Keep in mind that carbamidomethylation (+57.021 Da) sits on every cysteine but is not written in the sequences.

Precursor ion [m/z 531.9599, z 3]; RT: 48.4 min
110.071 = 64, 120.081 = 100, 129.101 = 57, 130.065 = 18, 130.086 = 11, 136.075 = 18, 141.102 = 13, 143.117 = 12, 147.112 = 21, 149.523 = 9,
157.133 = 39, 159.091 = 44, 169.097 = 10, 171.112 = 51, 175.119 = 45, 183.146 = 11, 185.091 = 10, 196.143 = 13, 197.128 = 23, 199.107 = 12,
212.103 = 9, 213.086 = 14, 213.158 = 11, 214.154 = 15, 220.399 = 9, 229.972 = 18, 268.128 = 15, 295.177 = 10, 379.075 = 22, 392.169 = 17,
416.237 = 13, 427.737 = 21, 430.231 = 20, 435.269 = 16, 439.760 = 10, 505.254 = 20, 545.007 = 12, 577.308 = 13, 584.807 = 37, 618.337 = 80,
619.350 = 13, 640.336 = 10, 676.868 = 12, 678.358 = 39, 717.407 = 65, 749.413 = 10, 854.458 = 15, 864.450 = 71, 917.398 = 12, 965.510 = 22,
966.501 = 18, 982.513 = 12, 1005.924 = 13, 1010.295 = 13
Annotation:
175.119: y1 +R
392.169: y3 +GC
505.254: y4 +I
618.337: y5 +L
717.407: y6 +V
854.458: y7 +H
427.737: y7(2+)
982.513: y9 +GA
584.807: y10(2+) +W
676.868: y12(2+) +AL
965.510: y9-NH3
295.177: b3-H2O
430.231: b8-H2O(2+)
214.154: a2
110.071: immonium H
159.091: immonium W
Peptide call: QLALWGAHVLIGCR - 99%
Modifications: only the fixed ones
Elemental formula: C72H116N22O17S
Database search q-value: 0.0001
Precursor neutral mass: 1592.858 Da
Residues whose order the peaks leave open: Q1-L2, A3-L4, G6-A7, G12-C13

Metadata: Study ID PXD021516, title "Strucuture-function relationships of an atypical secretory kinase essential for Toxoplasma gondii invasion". Sample species: Toxoplasma gondii GT1. The digest was prepared with trypsin. The mass spectrometer was Q Exactive Plus.